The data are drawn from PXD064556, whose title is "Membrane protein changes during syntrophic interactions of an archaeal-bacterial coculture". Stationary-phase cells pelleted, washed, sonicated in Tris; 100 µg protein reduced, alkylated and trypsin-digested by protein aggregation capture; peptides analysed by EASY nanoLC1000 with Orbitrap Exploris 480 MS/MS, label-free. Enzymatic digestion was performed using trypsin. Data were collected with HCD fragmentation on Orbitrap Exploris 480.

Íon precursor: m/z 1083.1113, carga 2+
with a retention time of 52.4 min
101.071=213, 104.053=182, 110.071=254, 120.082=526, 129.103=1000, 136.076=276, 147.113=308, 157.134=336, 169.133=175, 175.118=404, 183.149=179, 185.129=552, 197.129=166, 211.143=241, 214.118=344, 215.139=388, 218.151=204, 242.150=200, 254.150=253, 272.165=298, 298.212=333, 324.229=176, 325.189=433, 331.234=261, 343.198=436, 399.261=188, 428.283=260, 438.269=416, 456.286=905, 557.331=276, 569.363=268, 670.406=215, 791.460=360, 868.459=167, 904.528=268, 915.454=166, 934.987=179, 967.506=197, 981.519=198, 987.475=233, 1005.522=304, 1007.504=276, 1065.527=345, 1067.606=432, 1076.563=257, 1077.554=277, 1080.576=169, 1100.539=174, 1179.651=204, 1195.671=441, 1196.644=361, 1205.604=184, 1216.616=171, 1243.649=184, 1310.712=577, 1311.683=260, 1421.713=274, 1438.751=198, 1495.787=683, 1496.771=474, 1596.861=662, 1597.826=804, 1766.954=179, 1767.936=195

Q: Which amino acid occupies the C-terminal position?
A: Lysine, written K.

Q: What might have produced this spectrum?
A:
- ALITGITGQDGAYLAEFLLAK	highly likely, 90%

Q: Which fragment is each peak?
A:
m/z 147.113: y1
m/z 218.151: y2
m/z 331.234: y3
m/z 791.460: y7
m/z 1067.606: y9
m/z 1195.671: y11
m/z 1310.712: y12
m/z 1438.751: y13
m/z 1495.787: y14
m/z 1766.954: y17
m/z 185.129: b2
m/z 298.212: b3
m/z 399.261: b4
m/z 456.286: b5
m/z 569.363: b6
m/z 670.406: b7
m/z 129.103: y1-H2O
m/z 1421.713: y13-NH3
m/z 438.269: b5-H2O
m/z 1080.576: b12-H2O
m/z 1243.649: b13-H2O
m/z 157.134: a2
m/z 197.129: IT-H2O internal
m/z 215.139: IT internal
m/z 101.071: imm(Q)
m/z 120.082: imm(F)
m/z 136.076: imm(Y)

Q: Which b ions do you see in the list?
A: b2, b3, b4, b5, b6 and b7.